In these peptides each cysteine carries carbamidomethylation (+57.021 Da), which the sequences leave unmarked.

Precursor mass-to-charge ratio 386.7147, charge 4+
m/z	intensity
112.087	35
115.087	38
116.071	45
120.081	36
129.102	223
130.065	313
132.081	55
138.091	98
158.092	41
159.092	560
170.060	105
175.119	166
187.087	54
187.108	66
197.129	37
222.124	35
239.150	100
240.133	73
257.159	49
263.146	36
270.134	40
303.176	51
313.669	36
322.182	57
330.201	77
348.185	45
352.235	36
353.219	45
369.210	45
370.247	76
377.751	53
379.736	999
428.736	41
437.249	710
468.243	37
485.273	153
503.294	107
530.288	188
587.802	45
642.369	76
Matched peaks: y1 +R at 175.119, y2 +Q at 303.176, y4 +SI at 503.294, y5^2 +R at 330.201, y6^2 +V at 379.736, y7^2 +D at 437.249, y8^2 +W at 530.288, y9^2 +D at 587.802, b2 +KQ at 257.159, b3 +L at 370.247, b4 +D at 485.273, y1-NH3 at 158.092, y5-NH3 at 642.369, y7-NH3^2 at 428.736, b2-H2O at 239.150, b2-NH3 at 240.133, b2-H2O^2 at 120.081, b3-H2O at 352.235, b3-NH3 at 353.219, b4-NH3 at 468.243, Imm-R-NH3 at 112.087, Imm-W at 159.092
Candidate: KQLDWDVRSIQR
How sure: 0.99
Not ruled out: none
PTMs: none
Bonds covered: 9 of 11
Precursor neutral mass: 1542.830 Da
Order not fixed by the main ion series: K1-Q2, S9-I10

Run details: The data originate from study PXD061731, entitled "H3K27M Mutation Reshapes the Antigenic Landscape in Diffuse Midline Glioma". The sample was obtained from Homo sapiens. Sample details: strain: BT245; material: cells; genotype: H3K27M knockout (mutant H3F3A allele disrupted); health: diffuse midline glioma, H3K27-altered; treatment: untreated; medium: tumour stem medium; extract: HLA class I immunoprecipitation (W6/32). Note that the peptides were measured with no protease digestion. Spectra were acquired by HCD fragmentation; the instrument was Orbitrap Exploris 480.